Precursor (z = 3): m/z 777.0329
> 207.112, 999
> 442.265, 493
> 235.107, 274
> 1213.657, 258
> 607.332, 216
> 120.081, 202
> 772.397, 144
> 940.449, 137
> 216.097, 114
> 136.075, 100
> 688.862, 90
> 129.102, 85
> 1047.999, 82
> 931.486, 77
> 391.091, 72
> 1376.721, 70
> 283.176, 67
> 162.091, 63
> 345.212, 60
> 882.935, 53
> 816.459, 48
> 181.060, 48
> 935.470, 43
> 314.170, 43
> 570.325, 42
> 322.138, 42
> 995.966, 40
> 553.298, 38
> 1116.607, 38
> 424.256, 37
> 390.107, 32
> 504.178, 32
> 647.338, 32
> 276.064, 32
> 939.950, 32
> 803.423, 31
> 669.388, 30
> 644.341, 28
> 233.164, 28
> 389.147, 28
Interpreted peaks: 345.212 is y3, 442.265 is y4, 570.325 is y5, 669.388 is y6, 816.459 is y7, 931.486 is y8, 1116.607 is y10, 1213.657 is y11, 607.332 is y11++, 1376.721 is y12, 688.862 is y12++, 882.935 is y15++, 940.449 is y16++, 1047.999 is y18++, 235.107 is b2, 322.138 is b3, 129.102 is y1-H2O, 424.256 is y4-H2O, 553.298 is y5-NH3, 995.966 is y17-NH3++, 207.112 is a2, 216.097 is int SQ, 276.064 is int N[Deamidated]C[Carbamidomethyl], 283.176 is int PGK, 389.147 is int C[Carbamidomethyl]DI, 391.091 is int N[Deamidated]C[Carbamidomethyl]D, 504.178 is int N[Deamidated]C[Carbamidomethyl]DI, 644.341 is int PGKDFV, 120.081 is immonium F, 136.075 is immonium Y
Rank 1: SFSQN[Deamidated]C[Carbamidomethyl]DIYPGKDFVQPPTK (prob. 95%); alternatively SFSQ[Deamidated]NC[Carbamidomethyl]DIYPGKDFVQPPTK (prob. 5%)
The fragments leave the site open.
Modifications: deamidation on N5 and carbamidomethylation on C6
Chemical formula: C104H153N25O34S
Calculated mass: 2328.0732 Da
Matched intensity: 89%
Observed mass: 2328.077 Da

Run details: Biological source: Homo sapiens. Sample conditions: material: urine; clinical group: healthy; extract: protein fraction (ultrafiltration retentate, digested); fraction: fraction 6; method: LC-MS/MS, Q Exactive. Fragmentation used: HCD.